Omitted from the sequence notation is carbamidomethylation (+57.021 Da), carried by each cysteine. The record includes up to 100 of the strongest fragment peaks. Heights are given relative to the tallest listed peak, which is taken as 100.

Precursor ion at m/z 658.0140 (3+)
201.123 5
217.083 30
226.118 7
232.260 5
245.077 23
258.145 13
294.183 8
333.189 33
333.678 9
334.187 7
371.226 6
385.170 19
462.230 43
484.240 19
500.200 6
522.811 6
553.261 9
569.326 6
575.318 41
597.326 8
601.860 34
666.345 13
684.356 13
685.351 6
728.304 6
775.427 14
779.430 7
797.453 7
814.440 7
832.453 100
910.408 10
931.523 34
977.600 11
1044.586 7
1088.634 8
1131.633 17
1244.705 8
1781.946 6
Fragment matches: y3 +GTR = 333.19, y4 +E = 462.23, y5 +L = 575.32, y6 +K(lac) = 775.43, y7 +G = 832.45, y8 +V = 931.52, y9 +L = 1044.59, y9 2+ = 522.81, y10 +S = 1131.63, y11 +L = 1244.71, b2 +DE = 245.08, b5 +PTG = 500.20, b7 +EV = 728.30, y7-H2O = 814.44, b9-H2O = 910.41, a2 = 217.08, int LS = 201.12, int GK(lac) = 258.15, int GK(lac)L = 371.23, int EPTG = 385.17, int PTGEV = 484.24, int PTGEVL = 597.33
Putative IDs: {"DEPTGEVLSLVGK(lac)LEGTR": "75%", "something unlisted": "25%"}
Precursor neutral mass: 1971.020 Da

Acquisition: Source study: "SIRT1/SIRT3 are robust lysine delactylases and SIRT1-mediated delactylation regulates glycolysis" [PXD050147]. Biological source: Homo sapiens. The sample: strain: HepG2; material: cells; health: hepatoblastoma; genotype: SIRT1 knockout; extract: lysine lactylation peptide enrichment (pan anti-Kla). enzyme=trypsin. Recorded with HCD fragmentation (instrument: Q Exactive HF).